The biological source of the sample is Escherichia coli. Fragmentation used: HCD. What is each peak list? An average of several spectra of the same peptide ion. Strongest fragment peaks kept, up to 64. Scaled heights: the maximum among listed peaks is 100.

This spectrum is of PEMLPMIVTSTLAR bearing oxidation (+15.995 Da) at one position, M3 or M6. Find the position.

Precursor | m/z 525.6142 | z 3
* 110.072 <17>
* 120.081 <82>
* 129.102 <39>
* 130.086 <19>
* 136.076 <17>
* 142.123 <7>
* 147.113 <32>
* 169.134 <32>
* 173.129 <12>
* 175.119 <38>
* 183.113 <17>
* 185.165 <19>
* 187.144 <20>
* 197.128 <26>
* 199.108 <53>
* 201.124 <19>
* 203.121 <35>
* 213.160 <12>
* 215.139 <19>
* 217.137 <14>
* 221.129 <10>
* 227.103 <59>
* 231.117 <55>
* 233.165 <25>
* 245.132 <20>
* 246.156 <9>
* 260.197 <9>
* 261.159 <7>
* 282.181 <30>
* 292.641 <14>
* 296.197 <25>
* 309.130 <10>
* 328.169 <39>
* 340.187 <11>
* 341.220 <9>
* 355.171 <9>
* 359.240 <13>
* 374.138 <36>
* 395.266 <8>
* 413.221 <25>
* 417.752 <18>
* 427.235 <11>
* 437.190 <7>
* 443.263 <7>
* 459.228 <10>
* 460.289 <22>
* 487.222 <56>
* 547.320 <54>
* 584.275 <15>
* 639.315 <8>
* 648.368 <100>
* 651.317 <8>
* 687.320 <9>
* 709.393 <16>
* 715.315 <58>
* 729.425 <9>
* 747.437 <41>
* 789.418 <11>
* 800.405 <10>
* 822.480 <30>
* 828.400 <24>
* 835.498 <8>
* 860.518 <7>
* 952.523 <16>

A modification at M3 accounts for b3 at 374.138, b4 at 487.222 and b5 at 584.275, whereas one at M6 does not. Localized to M3: PEM(+15.99)LPMIVTSTLAR.

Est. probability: 0.99
Labelled peaks:
648.368	y6
227.103	b2
715.315	b6
487.222	b4
547.320	y5
199.108	a2
747.437	y7
175.119	y1
374.138	b3
828.400	b7
460.289	y4
584.275	b5
359.240	y3
459.228	a4
800.405	a7
687.320	a6
729.425	y7-H2O
246.156	y2
651.317	b6-CH4SO
860.518	y8
443.263	y4-NH3